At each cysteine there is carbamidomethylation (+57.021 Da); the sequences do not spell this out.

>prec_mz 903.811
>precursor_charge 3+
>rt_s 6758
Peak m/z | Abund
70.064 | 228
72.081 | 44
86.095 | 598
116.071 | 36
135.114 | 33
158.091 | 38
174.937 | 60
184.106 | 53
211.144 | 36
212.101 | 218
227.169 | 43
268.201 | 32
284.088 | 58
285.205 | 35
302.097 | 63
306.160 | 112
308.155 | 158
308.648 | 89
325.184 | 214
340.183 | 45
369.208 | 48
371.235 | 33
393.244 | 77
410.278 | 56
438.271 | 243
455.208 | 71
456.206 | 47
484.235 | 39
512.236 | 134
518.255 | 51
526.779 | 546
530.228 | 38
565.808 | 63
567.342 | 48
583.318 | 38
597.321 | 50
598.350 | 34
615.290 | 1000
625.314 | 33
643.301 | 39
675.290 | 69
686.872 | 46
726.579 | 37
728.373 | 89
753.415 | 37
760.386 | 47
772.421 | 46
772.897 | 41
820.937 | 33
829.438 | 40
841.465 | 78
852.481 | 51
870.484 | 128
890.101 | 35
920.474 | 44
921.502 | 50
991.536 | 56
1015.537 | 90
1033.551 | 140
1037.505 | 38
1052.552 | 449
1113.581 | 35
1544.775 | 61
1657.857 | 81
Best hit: LIGTVTGEVYPIEDGIPNLLPPDMR
Estimated confidence: highly likely
Also possible: -
PTMs: none; Cleavages seen: 9 of 24; Measured neutral mass: 2708.411 Da; Residues whose order the peaks leave open: L1-V5, T6-V9, P11-G15, P17-N18, P21-D23, M24-R25
Identified fragments: 70.064 -> immonium P | 72.081 -> immonium V | 86.095 -> immonium L/I | 158.091 -> y1-17 | 184.106 -> PN-28 internal | 211.144 -> PI internal | 212.101 -> PN internal | 284.088 -> EDG-18 internal | 302.097 -> EDG internal | 306.160 -> y2 | 308.155 -> y5^2+ | 325.184 -> IPN internal | 340.183 -> PIE internal | 438.271 -> IPNL internal | 455.208 -> PIED internal | 512.236 -> PIEDG internal | 526.779 -> y9^2+ | 567.342 -> b6-18 | 583.318 -> y10^2+ | 615.290 -> y5 | 625.314 -> PIEDGI internal | 728.373 -> y6 | 753.415 -> b8-18 | 841.465 -> y7 | 852.481 -> b9-18 | 870.484 -> b9 | 920.474 -> y16^2+ | 1015.537 -> b10-18 | 1033.551 -> b10 | 1052.552 -> y9 | 1113.581 -> y20^2+ | 1544.775 -> b15 | 1657.857 -> b16

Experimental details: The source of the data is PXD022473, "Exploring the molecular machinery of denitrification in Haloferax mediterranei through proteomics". The biological material was derived from Haloferax mediterranei ATCC 33500. Recorded for this sample: strain: R-4 (ATCC 33500); material: membrane fraction (detergent micelles); genotype: wild type; treatment: anaerobic with 50 mM nitrate (denitrifying); time: 6 days anaerobic incubation; medium: 20% salt water with 0.5% yeast extract; extract: Triton X-100 solubilised membrane proteins; method: reversed-phase peptide LC, positive ESI QTOF, Auto MS/MS. Enzyme: trypsin. Fragmentation technique: CID.